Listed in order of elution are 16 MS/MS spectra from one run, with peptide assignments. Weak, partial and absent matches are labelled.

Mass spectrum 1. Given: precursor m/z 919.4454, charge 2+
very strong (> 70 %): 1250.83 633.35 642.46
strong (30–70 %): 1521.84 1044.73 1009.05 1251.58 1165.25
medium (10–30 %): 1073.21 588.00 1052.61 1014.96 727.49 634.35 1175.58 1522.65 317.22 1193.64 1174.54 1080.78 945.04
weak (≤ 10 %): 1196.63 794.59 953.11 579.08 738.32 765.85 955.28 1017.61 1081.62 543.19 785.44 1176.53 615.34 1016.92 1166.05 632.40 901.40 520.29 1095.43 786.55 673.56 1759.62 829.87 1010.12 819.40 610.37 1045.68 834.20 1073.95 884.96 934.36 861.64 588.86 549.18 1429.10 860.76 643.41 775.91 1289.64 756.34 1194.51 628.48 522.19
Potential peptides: no reliable match

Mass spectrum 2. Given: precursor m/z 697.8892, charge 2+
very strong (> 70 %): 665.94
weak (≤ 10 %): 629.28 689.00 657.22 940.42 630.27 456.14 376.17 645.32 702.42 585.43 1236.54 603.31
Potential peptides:
1. (tmt)-GSGM(ox)DVNLK(tmt) - 0.90
Chemical formula: C53[13C]8H105N13[15N]2O19S; Precursor mass error: -0.2 ppm; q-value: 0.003; Residues whose order the peaks leave open: G1-V6, N7-L8
Annotation: 376.17: y1, 603.31: y3, 689.00: p-H2O++

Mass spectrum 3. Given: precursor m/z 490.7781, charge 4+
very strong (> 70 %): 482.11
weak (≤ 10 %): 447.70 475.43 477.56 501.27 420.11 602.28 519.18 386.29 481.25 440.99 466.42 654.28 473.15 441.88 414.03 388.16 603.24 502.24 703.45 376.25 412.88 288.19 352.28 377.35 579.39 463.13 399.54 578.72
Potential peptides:
1. (tmt)-HHALSVGPQTTTLNVR - 0.90
Chemical formula: C82[13C]4H143N26[15N]O25; Precursor mass error: -1.0 ppm; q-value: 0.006; Residues whose order the peaks leave open: H1-T11, L13-R16
Annotation: 501.27: y4, 602.28: y5, 447.70: b11-H2O+++, 502.24: y4 isotope, 603.24: y5 isotope

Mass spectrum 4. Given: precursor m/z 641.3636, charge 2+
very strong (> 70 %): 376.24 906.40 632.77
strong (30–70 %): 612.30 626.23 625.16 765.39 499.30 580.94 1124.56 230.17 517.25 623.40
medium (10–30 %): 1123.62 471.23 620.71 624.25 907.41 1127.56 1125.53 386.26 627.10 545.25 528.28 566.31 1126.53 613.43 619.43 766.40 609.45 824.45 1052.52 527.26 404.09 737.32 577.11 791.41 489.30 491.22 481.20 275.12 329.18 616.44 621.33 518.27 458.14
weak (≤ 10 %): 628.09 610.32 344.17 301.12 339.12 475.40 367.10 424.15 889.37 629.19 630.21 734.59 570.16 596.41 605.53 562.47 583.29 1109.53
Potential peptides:
1. (tmt)-NNSVFDK(tmt) - 0.90
Chemical formula: C51[13C]8H94N12[15N]2O17; Precursor mass error: -0.3 ppm; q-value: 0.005; Residues whose order the peaks leave open: V4-F5
Annotation: 376.24: y1, 491.22: y2, 737.32: y4, 824.45: y5, 344.17: b1, 458.14: b2, 545.25: b3, 791.41: b5, 906.40: b6, 621.33: y3-NH3, 527.26: b3-H2O, 528.28: b3-NH3, 626.23: b4-H2O, 889.37: b6-NH3, 517.25: a3, 627.10: b4-H2O isotope, 907.41: b6 isotope

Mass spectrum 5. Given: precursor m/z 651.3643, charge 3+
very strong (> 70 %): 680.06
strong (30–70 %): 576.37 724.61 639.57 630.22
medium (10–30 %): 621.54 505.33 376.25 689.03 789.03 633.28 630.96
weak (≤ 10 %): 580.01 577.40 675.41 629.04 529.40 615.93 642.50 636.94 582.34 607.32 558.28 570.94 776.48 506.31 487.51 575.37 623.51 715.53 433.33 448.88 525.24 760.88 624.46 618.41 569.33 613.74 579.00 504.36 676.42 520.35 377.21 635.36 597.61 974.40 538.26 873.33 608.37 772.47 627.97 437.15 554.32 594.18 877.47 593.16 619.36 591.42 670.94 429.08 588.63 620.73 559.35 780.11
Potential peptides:
1. (tmt)-TQPM(ox)VATTTTVAEK(tmt) - 0.99
Chemical formula: C78[13C]8H148N18[15N]2O28S; Precursor mass error: +0.5 ppm; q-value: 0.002; Residues whose order the peaks leave open: T1-T9
Annotation: 376.25: y1, 505.33: y2, 576.37: y3, 675.41: y4, 776.48: y5, 639.57: b10++, 689.03: b11++, 724.61: b12++, 789.03: b13++, 580.01: b9-H2O++, 630.22: b10-H2O++, 680.06: b11-H2O++, 377.21: y1 isotope, 506.31: y2 isotope, 577.40: y3 isotope, 676.42: y4 isotope

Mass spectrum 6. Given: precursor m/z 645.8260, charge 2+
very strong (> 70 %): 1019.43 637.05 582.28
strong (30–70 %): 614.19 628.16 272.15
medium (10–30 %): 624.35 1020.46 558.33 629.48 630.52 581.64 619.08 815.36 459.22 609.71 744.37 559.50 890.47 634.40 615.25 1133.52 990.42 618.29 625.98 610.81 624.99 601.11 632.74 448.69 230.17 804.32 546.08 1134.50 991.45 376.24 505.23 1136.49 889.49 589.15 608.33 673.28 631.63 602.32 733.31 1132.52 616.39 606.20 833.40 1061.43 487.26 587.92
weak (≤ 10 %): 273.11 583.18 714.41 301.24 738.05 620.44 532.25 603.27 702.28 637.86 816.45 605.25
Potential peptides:
1. (tmt)-AWAGSMGEPR - 0.99
Chemical formula: C53[13C]4H88N15[15N]O16S; Precursor mass error: -1.2 ppm; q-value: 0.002; Residues whose order the peaks leave open: G4-S5, P9-R10
Annotation: 272.15: y2, 589.15: y5, 733.31: y7, 804.32: y8, 990.42: y9, 301.24: b1, 487.26: b2, 558.33: b3, 702.28: b5, 833.40: b6, 890.47: b7, 1019.43: b8, 815.36: b6-H2O, 459.22: a2, 637.05: p-H2O++, 816.45: b6-H2O isotope, 991.45: y9 isotope, 1020.46: b8 isotope

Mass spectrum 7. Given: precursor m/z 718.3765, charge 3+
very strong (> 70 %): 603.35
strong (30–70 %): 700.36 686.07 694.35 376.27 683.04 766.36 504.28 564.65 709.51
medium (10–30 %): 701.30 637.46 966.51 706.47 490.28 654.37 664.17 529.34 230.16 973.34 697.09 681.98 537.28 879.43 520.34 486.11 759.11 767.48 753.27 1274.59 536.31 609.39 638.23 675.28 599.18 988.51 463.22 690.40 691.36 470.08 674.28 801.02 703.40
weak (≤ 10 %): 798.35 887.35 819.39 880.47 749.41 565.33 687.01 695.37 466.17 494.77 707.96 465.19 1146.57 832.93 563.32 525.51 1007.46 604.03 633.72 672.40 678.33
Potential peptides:
1. (tmt)-LEEASGATSAQIEM(ox)NK(tmt) - 0.99
Chemical formula: C84[13C]8H155N21[15N]2O33S; Precursor mass error: -0.5 ppm; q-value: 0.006; Residues whose order the peaks leave open: L1-A4, S5-A7, S9-A10
Annotation: 376.27: y1, 490.28: y2, 637.46: y3, 766.36: y4, 879.43: y5, 1007.46: y6, 504.28: y6++, 633.72: y9++, 672.40: b4, 887.35: b7, 988.51: b8, 494.77: b8++, 1146.57: b10, 1274.59: b11, 694.35: b12++, 759.11: b13++, 654.37: b4-H2O, 798.35: b6-H2O, 529.34: b9-H2O++, 564.65: b10-H2O++, 767.48: y4 isotope, 880.47: y5 isotope

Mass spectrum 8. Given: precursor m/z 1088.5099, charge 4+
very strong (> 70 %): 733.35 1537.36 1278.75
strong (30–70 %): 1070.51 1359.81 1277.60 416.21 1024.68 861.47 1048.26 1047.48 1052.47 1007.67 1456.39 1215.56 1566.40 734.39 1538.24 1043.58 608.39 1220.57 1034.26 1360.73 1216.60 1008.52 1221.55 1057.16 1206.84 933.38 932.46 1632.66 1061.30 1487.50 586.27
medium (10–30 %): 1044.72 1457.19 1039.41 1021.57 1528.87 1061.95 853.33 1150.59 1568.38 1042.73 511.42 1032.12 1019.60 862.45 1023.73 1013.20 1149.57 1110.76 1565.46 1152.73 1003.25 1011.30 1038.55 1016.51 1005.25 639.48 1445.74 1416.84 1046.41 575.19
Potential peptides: no reliable match

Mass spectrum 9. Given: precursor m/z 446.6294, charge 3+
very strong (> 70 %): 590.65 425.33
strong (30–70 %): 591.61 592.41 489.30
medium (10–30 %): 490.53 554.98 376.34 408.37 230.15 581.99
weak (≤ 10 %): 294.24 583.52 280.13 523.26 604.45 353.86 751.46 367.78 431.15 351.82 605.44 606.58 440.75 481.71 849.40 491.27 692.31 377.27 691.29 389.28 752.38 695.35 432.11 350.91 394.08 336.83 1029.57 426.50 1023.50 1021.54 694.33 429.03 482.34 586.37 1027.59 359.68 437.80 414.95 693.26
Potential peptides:
1. (tmt)-RHNIVLK(tmt) - 0.85
2. another sequence or form - 0.15
Chemical formula: C55[13C]8H110N16[15N]2O13; Precursor mass error: -3.4 ppm; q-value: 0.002; Residues whose order the peaks leave open: R1-H2, N3-V5
Annotation: 376.34: y1, 489.30: y2, 408.37: y5++, 523.26: b2, 849.40: b5, 425.33: b5++, 481.71: b6++, 440.75: p-H2O+++, 377.27: y1 isotope

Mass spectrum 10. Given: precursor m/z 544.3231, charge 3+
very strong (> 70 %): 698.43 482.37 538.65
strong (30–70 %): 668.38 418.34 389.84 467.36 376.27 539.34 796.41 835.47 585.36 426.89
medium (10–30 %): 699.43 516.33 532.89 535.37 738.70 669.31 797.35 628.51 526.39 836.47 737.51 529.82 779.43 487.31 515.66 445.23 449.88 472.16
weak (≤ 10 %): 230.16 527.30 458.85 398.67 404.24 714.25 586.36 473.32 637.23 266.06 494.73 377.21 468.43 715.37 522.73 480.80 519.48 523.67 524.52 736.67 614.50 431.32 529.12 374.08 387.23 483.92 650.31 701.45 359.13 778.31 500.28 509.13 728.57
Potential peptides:
1. (tmt)-ELIIHQEYK(tmt) - 0.99
Chemical formula: C70[13C]8H125N15[15N]2O20; Precursor mass error: -1.3 ppm; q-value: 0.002; Residues whose order the peaks leave open: E1-L2
Annotation: 376.27: y1, 539.34: y2, 668.38: y3, 796.41: y4, 398.67: y4++, 467.36: y5++, 472.16: b2, 585.36: b3, 698.43: b4, 835.47: b5, 418.34: b5++, 482.37: b6++, 628.51: b8++, 650.31: y3-H2O, 779.43: y4-NH3, 538.65: p-H2O+++, 377.21: y1 isotope, 586.36: b3 isotope, 669.31: y3 isotope, 699.43: b4 isotope, 797.35: y4 isotope, 836.47: b5 isotope

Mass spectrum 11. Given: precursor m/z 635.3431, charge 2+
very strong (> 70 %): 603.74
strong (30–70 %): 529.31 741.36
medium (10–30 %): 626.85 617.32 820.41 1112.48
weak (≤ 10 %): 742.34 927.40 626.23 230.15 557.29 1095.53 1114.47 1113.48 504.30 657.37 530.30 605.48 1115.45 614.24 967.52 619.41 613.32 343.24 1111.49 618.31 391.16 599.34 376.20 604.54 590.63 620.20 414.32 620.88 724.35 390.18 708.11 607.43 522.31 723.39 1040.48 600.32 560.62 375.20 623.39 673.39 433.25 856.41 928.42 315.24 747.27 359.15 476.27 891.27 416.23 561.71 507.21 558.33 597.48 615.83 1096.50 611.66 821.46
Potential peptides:
1. (tmt)-LADQYFQR - 0.99
Chemical formula: C55[13C]4H89N14[15N]O16; Precursor mass error: +0.0 ppm; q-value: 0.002; Residues whose order the peaks leave open: none
Annotation: 613.32: y4, 741.36: y5, 856.41: y6, 927.40: y7, 343.24: b1, 414.32: b2, 529.31: b3, 657.37: b4, 820.41: b5, 967.52: b6, 1095.53: b7, 433.25: y3-NH3, 723.39: y5-H2O, 724.35: y5-NH3, 315.24: a1, 626.23: p-H2O++, 530.30: b3 isotope, 742.34: y5 isotope, 821.46: b5 isotope, 928.42: y7 isotope, 1096.50: b7 isotope

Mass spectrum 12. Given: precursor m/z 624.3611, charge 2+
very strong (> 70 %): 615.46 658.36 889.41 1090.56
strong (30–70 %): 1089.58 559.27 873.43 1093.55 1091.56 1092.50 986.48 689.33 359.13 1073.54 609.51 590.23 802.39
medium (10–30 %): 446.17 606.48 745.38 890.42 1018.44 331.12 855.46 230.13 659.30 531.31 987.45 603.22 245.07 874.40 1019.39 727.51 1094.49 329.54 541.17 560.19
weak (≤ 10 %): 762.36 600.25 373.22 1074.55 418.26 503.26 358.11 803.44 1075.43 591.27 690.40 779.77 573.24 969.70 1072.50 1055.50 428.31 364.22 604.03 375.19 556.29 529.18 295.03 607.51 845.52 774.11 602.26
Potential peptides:
1. (tmt)-ESIVSQLSR - 0.99
Chemical formula: C50[13C]4H95N14[15N]O18; Precursor mass error: -0.6 ppm; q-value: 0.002; Residues whose order the peaks leave open: none
Annotation: 375.19: y3, 503.26: y4, 590.23: y5, 689.33: y6, 802.39: y7, 889.41: y8, 359.13: b1, 446.17: b2, 559.27: b3, 658.36: b4, 745.38: b5, 873.43: b6, 986.48: b7, 1073.54: b8, 245.07: y2-NH3, 358.11: y3-NH3, 573.24: y5-NH3, 428.31: b2-H2O, 541.17: b3-H2O, 855.46: b6-H2O, 1055.50: b8-H2O, 331.12: a1, 418.26: a2, 531.31: a3, 845.52: a6, 615.46: p-H2O++, 560.19: b3 isotope, 591.27: y5 isotope, 659.30: b4 isotope, 690.40: y6 isotope, 803.44: y7 isotope, 874.40: b6 isotope, 890.42: y8 isotope, 987.45: b7 isotope, 1074.55: b8 isotope

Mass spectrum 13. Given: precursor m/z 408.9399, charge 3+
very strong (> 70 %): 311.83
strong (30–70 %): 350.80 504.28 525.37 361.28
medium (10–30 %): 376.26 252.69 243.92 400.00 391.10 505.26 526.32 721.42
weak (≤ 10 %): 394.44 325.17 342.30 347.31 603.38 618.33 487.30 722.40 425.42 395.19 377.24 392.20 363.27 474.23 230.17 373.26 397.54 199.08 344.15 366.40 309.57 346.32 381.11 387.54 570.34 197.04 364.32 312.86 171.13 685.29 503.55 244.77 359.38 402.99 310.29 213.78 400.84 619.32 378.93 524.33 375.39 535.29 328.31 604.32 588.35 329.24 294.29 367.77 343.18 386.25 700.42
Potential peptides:
1. (tmt)-VPVPVQK(tmt) - 0.99
Chemical formula: C52[13C]8H103N11[15N]2O13; Precursor mass error: -2.3 ppm; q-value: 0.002; Residues whose order the peaks leave open: V1-P2
Annotation: 376.26: y1, 504.28: y2, 252.69: y2++, 603.38: y3, 350.80: y4++, 400.00: y5++, 525.37: b3, 311.83: b4++, 721.42: b5, 361.28: b5++, 425.42: b6++, 487.30: y2-NH3, 377.24: y1 isotope, 505.26: y2 isotope, 526.32: b3 isotope, 604.32: y3 isotope, 722.40: b5 isotope

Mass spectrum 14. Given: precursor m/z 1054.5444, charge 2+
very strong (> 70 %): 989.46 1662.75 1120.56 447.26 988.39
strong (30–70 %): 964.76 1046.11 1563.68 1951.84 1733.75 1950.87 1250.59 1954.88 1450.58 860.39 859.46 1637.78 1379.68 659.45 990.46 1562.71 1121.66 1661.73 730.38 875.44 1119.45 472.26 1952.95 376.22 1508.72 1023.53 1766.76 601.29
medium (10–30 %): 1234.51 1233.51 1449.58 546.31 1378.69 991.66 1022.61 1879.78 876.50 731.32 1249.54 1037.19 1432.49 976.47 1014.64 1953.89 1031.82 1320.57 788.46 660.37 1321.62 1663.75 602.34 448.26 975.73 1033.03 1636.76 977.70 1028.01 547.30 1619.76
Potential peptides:
1. (tmt)-LEEEEEMNSELVAK(tmt) - 0.99
Chemical formula: C84[13C]8H152N18[15N]2O33S; Precursor mass error: -0.9 ppm; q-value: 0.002; Residues whose order the peaks leave open: L1-E2
Annotation: 376.22: y1, 447.26: y2, 546.31: y3, 659.45: y4, 788.46: y5, 875.44: y6, 989.46: y7, 1120.56: y8, 1249.54: y9, 1378.69: y10, 1636.76: y12, 472.26: b2, 601.29: b3, 730.38: b4, 859.46: b5, 988.39: b6, 1119.45: b7, 1233.51: b8, 1320.57: b9, 1449.58: b10, 1562.71: b11, 1661.73: b12, 1619.76: y12-NH3, 1432.49: b10-NH3, 448.26: y2 isotope, 660.37: y4 isotope, 876.50: y6 isotope, 990.46: y7 isotope, 1121.66: y8 isotope, 1321.62: b9 isotope

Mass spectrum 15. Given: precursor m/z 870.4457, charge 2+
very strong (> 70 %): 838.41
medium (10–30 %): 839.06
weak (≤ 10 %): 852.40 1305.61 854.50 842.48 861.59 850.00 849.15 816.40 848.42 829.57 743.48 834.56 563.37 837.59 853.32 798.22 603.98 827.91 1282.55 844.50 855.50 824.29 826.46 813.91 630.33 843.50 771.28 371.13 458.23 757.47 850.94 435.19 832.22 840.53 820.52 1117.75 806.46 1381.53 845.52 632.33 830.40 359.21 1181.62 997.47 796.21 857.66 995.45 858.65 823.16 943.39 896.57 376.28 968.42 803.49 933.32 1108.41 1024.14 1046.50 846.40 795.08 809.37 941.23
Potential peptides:
1. (tmt)-EVTALTSQMDM(ox)LR - 0.85
2. another sequence or form - 0.15
Chemical formula: C69[13C]4H127N18[15N]O25S2; Precursor mass error: -1.6 ppm; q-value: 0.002; Residues whose order the peaks leave open: E1-V2, T3-A4, S7-D10, M11-R13
Annotation: 435.19: y3, 1282.55: y11, 458.23: b2, 630.33: b4, 743.48: b5, 844.50: b6, 1305.61: b10, 826.46: b6-H2O, 861.59: p-H2O++

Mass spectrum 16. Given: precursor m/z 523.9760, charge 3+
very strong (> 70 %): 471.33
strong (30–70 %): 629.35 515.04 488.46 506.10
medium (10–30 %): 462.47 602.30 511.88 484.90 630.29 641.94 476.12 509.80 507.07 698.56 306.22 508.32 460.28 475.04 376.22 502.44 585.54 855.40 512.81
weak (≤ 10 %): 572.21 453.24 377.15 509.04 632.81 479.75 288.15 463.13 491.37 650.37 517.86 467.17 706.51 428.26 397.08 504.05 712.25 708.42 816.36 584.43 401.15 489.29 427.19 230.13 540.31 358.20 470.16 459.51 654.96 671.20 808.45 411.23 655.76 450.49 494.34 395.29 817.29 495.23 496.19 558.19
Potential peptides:
1. (tmt)-QVTAPELNSIIR - 0.99
Chemical formula: C66[13C]4H121N18[15N]O21; Precursor mass error: -1.7 ppm; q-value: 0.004; Residues whose order the peaks leave open: Q1-T3, P5-E6
Annotation: 288.15: y2, 401.15: y3, 488.46: y4, 602.30: y5, 471.33: y8++, 558.19: b3, 629.35: b4, 855.40: b6, 428.26: b6++, 484.90: b7++, 585.54: b9++, 641.94: b10++, 698.56: b11++, 540.31: b3-H2O, 708.42: b5-H2O, 632.81: b10-H2O++, 489.29: y4 isotope, 630.29: b4 isotope

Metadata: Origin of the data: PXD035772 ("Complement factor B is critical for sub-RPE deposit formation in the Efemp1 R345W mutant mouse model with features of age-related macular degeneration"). Sampled organism(s): Mus musculus. The proteins underwent trypsin digestion. The fragmentation method was CID, and the measurements were made on Orbitrap Fusion Lumos. The fragment scans are low resolution (about ±0.5 m/z).